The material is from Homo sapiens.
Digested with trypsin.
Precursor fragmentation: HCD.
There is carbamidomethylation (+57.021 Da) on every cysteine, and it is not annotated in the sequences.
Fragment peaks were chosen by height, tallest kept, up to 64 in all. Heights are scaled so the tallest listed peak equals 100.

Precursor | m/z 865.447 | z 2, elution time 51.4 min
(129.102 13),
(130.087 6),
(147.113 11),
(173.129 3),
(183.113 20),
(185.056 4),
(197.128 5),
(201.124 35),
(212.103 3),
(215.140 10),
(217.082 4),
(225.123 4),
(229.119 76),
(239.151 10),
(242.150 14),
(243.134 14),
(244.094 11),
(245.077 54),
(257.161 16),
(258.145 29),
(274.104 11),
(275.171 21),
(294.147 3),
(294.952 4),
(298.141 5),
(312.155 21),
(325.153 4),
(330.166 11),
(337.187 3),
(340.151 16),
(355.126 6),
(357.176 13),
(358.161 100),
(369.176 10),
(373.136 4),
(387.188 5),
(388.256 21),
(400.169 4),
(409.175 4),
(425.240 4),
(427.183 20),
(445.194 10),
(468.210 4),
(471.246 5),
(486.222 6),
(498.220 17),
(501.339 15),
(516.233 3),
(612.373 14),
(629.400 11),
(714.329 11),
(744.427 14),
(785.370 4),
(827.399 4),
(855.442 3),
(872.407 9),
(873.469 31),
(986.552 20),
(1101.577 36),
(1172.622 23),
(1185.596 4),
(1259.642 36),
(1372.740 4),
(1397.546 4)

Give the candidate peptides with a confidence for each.
IDELSADIEDQLIQK [99%]

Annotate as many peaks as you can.
358.161 [b3], 229.119 [b2], 245.077 [int DE], 1259.642 [y11], 1101.577 [y9], 201.124 [a2], 873.469 [y7], 258.145 [y2-NH3], 1172.622 [y10], 275.171 [y2], 388.256 [y3], 986.552 [y8], 257.161 [y2-H2O], 340.151 [b3-H2O], 501.339 [y4], 744.427 [y6], 243.134 [int EL], 612.373 [y5-NH3], 242.150 [int QL], 357.176 [int DQL], 129.102 [y1-H2O], 330.166 [a3], 147.113 [y1], 244.094 [int DQ], 629.400 [y5], 274.104 [int SAD], 215.140 [int EL-CO], 445.194 [int DELS], 130.087 [y1-NH3], 355.126 [int EDQ-H2O], 486.222 [int IEDQ], 387.188 [int LSAD], 471.246 [b4], 217.082 [int DE-CO], 373.136 [int EDQ], 1372.740 [y12], 225.123 [int EL-H2O]

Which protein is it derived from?
Zinc finger MYM-type protein 6 (ZMYM6, O95789), residues 887 to 901.

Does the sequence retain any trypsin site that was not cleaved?
No, none.